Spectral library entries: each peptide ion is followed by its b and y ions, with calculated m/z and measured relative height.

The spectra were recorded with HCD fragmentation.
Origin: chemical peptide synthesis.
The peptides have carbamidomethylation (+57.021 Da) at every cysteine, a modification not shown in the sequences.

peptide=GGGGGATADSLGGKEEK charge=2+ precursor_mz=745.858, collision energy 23
1215.560 : 71 "b15"
1134.564 : 90 "y11"
1033.516 : 74 "y10"
847.452 : 96 "y8"
844.380 : 81 "b11"
688.836 : 96 "y15++"
647.336 : 59 "y6"
644.263 : 64 "b9"
567.786 : 88 "y11++"
458.199 : 49 "b7"
357.152 : 100 "b6"
276.155 : 96 "y2"
147.113 : 63 "y1"

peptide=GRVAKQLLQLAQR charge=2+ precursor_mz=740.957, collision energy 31
1306.795 : 37 "b12"
1267.784 : 42 "y11"
1178.737 : 24 "b11"
1168.716 : 26 "y10"
1107.700 : 17 "b10"
1097.679 : 21 "y9"
994.616 : 17 "b9"
969.584 : 32 "y8"
866.557 : 13 "b8"
841.525 : 21 "y7"
753.473 : 10 "b7"
728.441 : 20 "y6"
712.446 : 15 "y12++"
653.901 : 17 "b12++"
615.357 : 17 "y5"
589.872 : 9 "b11++"
584.862 : 10 "y10++"
549.343 : 14 "y9++"
512.330 : 14 "b5"
497.811 : 10 "b9++"
487.299 : 11 "y4"
384.235 : 10 "b4"
374.215 : 13 "y3"
313.198 : 14 "b3"
303.178 : 11 "y2"
214.130 : 29 "b2"
175.119 : 100 "y1"

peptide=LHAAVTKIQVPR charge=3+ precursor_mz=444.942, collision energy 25
1011.631 : 1 "y9"
940.594 : 1 "y8"
841.525 : 7 "y7"
740.478 : 5 "y6"
721.436 : 2 "b7"
612.383 : 19 "y5"
610.367 : 7 "y11++"
593.341 : 4 "b6"
541.838 : 100 "y10++"
531.327 : 1 "b10++"
506.319 : 20 "y9++"
499.299 : 25 "y4"
492.293 : 4 "b5"
481.793 : 1 "b9++"
470.801 : 9 "y8++"
421.266 : 10 "y7++"
417.763 : 3 "b8++"
393.224 : 4 "b4"
371.240 : 9 "y3"
370.742 : 4 "y6++"
361.221 : 2 "b7++"
322.187 : 9 "b3"
306.695 : 5 "y5++"
272.172 : 6 "y2"
251.150 : 45 "b2"
250.153 : 1 "y4++"
175.119 : 1 "y1"

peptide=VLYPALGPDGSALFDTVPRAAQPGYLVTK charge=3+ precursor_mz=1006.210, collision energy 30
1876.033 : 3 "y17"
1762.949 : 10 "y16"
1617.816 : 2 "b16"
1615.880 : 9 "y15"
1516.768 : 3 "b15"
1500.853 : 18 "y14"
1402.734 : 3 "y27++"
1399.806 : 7 "y13"
1321.203 : 27 "y26++"
1300.737 : 34 "y12"
1272.677 : 11 "y25++"
1237.158 : 22 "y24++"
1203.684 : 2 "y11"
1197.626 : 5 "b24++"
1180.616 : 89 "y23++"
1152.105 : 59 "y22++"
1103.579 : 9 "y21++"
1070.552 : 2 "b11"
1046.065 : 39 "y20++"
1017.555 : 9 "y19++"
976.546 : 3 "y9"
974.039 : 17 "y18++"
938.520 : 16 "y17++"
926.498 : 2 "b9"
905.509 : 3 "y8"
881.978 : 14 "y16++"
808.444 : 7 "y15++"
777.451 : 56 "y7"
750.930 : 23 "y14++"
714.419 : 3 "b7"
657.397 : 13 "b6"
650.872 : 7 "y12++"
623.376 : 7 "y5"
544.313 : 17 "b5"
524.295 : 7 "y10++"
473.276 : 5 "b4"
460.313 : 24 "y4"
376.223 : 16 "b3"
347.229 : 32 "y3"
248.160 : 63 "y2"
213.160 : 100 "b2"
147.113 : 16 "y1"

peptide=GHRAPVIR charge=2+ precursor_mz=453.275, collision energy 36
731.431 : 6 "b7"
618.347 : 45 "b6"
555.361 : 48 "y5"
484.324 : 30 "y4"
424.764 : 6 "y7++"
422.226 : 7 "b4"
366.219 : 6 "b7++"
356.235 : 8 "y6++"
351.189 : 8 "b3"
309.677 : 18 "b6++"
260.143 : 13 "b5++"
211.617 : 4 "b4++"
195.088 : 44 "b2"
175.119 : 100 "y1"

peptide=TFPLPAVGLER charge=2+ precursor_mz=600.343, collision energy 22
951.562 : 32 "y9"
854.509 : 2 "y8"
741.425 : 34 "y7"
726.419 : 1 "b7"
644.373 : 1 "y6"
573.336 : 1 "y5"
549.819 : 2 "y10++"
476.285 : 100 "y9++"
474.267 : 1 "y4"
459.260 : 5 "b4"
427.758 : 1 "y8++"
417.246 : 1 "y3"
371.216 : 10 "y7++"
346.176 : 3 "b3"
249.123 : 15 "b2"
175.119 : 1 "y1"

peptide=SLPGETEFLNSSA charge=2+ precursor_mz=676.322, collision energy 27
1175.558 : 11 "b11"
1151.521 : 62 "y11"
974.483 : 19 "b9"
868.405 : 11 "y8"
861.399 : 31 "b8"
767.357 : 6 "y7"
714.330 : 11 "b7"
638.314 : 23 "y6"
491.246 : 27 "y5"
484.240 : 14 "b5"
378.162 : 47 "y4"
264.119 : 43 "y3"
201.123 : 63 "b2"
177.087 : 100 "y2"

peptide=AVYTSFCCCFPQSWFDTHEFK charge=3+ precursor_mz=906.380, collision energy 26
1421.648 : 82 "y11"
1274.014 : 75 "y19++"
1196.537 : 39 "y9"
1192.482 : 100 "y18++"
1141.958 : 100 "y17++"
1109.505 : 16 "y8"
1098.442 : 60 "y16++"
1024.908 : 52 "y15++"
944.893 : 12 "y14++"
923.426 : 33 "y7"
776.357 : 17 "y6"
711.328 : 50 "y11++"
661.330 : 19 "y5"
598.772 : 10 "y9++"
294.181 : 10 "y2"
171.113 : 37 "b2"
147.113 : 7 "y1"

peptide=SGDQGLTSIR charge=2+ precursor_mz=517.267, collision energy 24
946.495 : 2 "y9"
889.474 : 7 "y8"
859.416 : 1 "b9"
774.447 : 18 "y7"
746.332 : 1 "b8"
659.299 : 4 "b7"
646.388 : 100 "y6"
589.367 : 23 "y5"
558.252 : 10 "b6"
476.283 : 66 "y4"
473.751 : 4 "y9++"
445.241 : 12 "y8++"
445.168 : 7 "b5"
388.146 : 22 "b4"
387.727 : 15 "y7++"
375.235 : 25 "y3"
295.187 : 1 "y5++"
288.203 : 7 "y2"
260.088 : 25 "b3"
175.119 : 10 "y1"
145.061 : 10 "b2"

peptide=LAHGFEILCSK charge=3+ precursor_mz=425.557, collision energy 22
953.476 : 1 "y8"
881.488 : 1 "b8"
768.404 : 22 "b7"
749.386 : 2 "y6"
655.320 : 73 "b6"
620.344 : 28 "y5"
581.290 : 9 "y10++"
564.779 : 1 "b10++"
545.771 : 2 "y9++"
526.277 : 9 "b5"
507.260 : 100 "y4"
441.248 : 1 "b8++"
394.175 : 45 "y3"
384.706 : 6 "b7++"
379.209 : 2 "b4"
375.197 : 1 "y6++"
328.164 : 19 "b6++"
322.187 : 3 "b3"
310.675 : 9 "y5++"
263.642 : 1 "b5++"
254.133 : 15 "y4++"
234.145 : 9 "y2"
197.591 : 1 "y3++"
185.128 : 1 "b2"
147.113 : 2 "y1"

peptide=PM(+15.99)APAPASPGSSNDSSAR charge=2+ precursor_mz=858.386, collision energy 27
1471.677 : 34 "y16"
1400.640 : 93 "y15"
1303.587 : 10 "y14"
1296.552 : 9 "b14"
1232.550 : 95 "y13"
1135.497 : 4 "y12"
1064.460 : 42 "y11"
977.428 : 76 "y10"
836.397 : 4 "b9"
823.354 : 4 "y8"
809.860 : 7 "y17++"
739.344 : 25 "b8"
736.342 : 63 "y16++"
700.824 : 51 "y15++"
652.312 : 24 "b7"
652.297 : 24 "y14++"
616.779 : 33 "y13++"
484.222 : 66 "b5"
420.220 : 31 "y4"
413.185 : 8 "b4"
316.133 : 100 "b3"
245.095 : 55 "b2"
175.119 : 6 "y1"

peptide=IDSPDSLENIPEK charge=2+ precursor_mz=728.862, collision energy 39
1343.633 : 1 "y12"
1228.606 : 1 "y11"
1141.573 : 2 "y10"
1044.521 : 5 "y9"
971.432 : 1 "b9"
929.494 : 5 "y8"
842.462 : 3 "y7"
729.378 : 6 "y6"
672.320 : 3 "y12++"
615.262 : 1 "b6"
614.806 : 1 "y11++"
600.335 : 4 "y5"
571.290 : 3 "y10++"
528.230 : 1 "b5"
486.292 : 7 "y4"
413.203 : 5 "b4"
373.208 : 100 "y3"
365.193 : 1 "y6++"
316.150 : 6 "b3"
276.155 : 12 "y2"
229.118 : 40 "b2"
147.113 : 15 "y1"

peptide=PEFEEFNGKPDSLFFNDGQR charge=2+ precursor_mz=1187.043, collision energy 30
1870.872 : 2 "y16"
1741.829 : 4 "y15"
1637.748 : 1 "b14"
1594.761 : 9 "y14"
1490.680 : 2 "b13"
1480.718 : 14 "y13"
1423.696 : 6 "y12"
1295.601 : 100 "y11"
1290.564 : 5 "b11"
1198.549 : 4 "y10"
1175.537 : 1 "b10"
1138.516 : 2 "y19++"
1083.522 : 27 "y9"
1078.484 : 18 "b9"
1073.995 : 7 "y18++"
1000.461 : 2 "y17++"
996.490 : 4 "y8"
950.389 : 5 "b8"
935.940 : 3 "y16++"
893.368 : 7 "b7"
883.406 : 13 "y7"
871.418 : 3 "y15++"
797.884 : 1 "y14++"
779.325 : 14 "b6"
740.863 : 1 "y13++"
736.337 : 13 "y6"
712.352 : 1 "y12++"
689.302 : 1 "b12++"
632.256 : 24 "b5"
589.269 : 9 "y5"
503.214 : 19 "b4"
475.226 : 10 "y4"
374.171 : 18 "b3"
360.199 : 66 "y3"
303.178 : 1 "y2"
227.103 : 23 "b2"
175.119 : 9 "y1"